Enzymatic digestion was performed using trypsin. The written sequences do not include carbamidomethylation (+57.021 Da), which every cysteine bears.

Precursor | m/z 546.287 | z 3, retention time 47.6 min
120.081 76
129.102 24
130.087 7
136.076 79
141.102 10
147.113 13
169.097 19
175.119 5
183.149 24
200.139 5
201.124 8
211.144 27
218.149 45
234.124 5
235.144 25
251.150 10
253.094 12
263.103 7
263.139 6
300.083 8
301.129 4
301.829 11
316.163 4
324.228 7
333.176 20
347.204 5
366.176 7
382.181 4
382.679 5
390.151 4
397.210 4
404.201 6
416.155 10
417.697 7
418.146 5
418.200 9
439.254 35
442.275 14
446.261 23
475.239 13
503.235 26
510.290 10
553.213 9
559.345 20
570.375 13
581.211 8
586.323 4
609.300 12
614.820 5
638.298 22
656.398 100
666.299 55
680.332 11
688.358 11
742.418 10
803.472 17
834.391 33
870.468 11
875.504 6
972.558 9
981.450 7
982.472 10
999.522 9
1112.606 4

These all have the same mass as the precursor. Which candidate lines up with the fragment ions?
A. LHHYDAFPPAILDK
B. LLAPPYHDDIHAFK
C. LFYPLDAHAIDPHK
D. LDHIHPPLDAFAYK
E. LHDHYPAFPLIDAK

E = LHDHYPAFPLIDAK. Matches (b and y ions) = 7 for A, 2 for B, 1 for C, 2 for D and 15 for E.

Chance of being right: 99%
Fragment ions:
120.081 Imm-F
129.102 y1-H2O
130.087 y1-NH3
136.076 Imm-Y
141.102 internal PA-CO
147.113 y1
169.097 internal PA
183.149 internal PL-CO
200.139 y2-H2O
201.124 y2-NH3
211.144 internal PL
218.149 y2
251.150 b2
253.094 internal HD
301.129 internal HY
316.163 internal PAF
324.228 internal PLI
333.176 y3
366.176 b3
382.181 b6++
390.151 internal HDH
416.155 internal DHY
417.697 b7++
439.254 internal PLID
446.261 y4
475.239 a4
503.235 b4
510.290 internal PLIDA
553.213 internal HDHY
559.345 y5
656.398 y6
666.299 b5
803.472 y7
834.391 b7
981.450 b8
Probable second peptide in the scan: VYFDIEQGDKPLGR (3+), giving y1 175.119, b2 263.139, y4 442.275, y5 570.375, y7 742.418, y9 999.522, y10 1112.606